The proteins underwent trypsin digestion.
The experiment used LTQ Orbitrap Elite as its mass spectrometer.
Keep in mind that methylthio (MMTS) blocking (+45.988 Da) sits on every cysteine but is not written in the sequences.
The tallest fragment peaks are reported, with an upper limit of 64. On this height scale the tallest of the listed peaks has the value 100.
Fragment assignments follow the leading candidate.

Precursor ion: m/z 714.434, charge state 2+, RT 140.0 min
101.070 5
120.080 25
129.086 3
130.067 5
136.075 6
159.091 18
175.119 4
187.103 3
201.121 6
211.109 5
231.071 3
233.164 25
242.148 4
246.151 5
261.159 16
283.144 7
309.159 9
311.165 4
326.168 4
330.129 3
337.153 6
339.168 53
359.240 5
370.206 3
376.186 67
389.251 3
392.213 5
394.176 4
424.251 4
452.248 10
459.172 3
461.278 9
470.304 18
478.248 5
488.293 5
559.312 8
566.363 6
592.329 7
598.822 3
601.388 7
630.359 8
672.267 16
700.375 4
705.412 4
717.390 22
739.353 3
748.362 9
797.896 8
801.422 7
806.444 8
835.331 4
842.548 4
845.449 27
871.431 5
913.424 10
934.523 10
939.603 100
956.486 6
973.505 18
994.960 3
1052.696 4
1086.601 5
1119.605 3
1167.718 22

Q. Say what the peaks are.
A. y1 +R at 175.119; y3 +TI at 389.251; y7 at 842.548; y8 +P at 939.603; y8++ at 470.304; y9 +I at 1052.696; y10 +D at 1167.718; b2 +FI at 261.159; b3 +D at 376.186; a2 at 233.164; int(QI) at 242.148; immonium Q at 101.070; immonium F at 120.080

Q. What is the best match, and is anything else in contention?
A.
1. FIDIPQILVTIR | 99%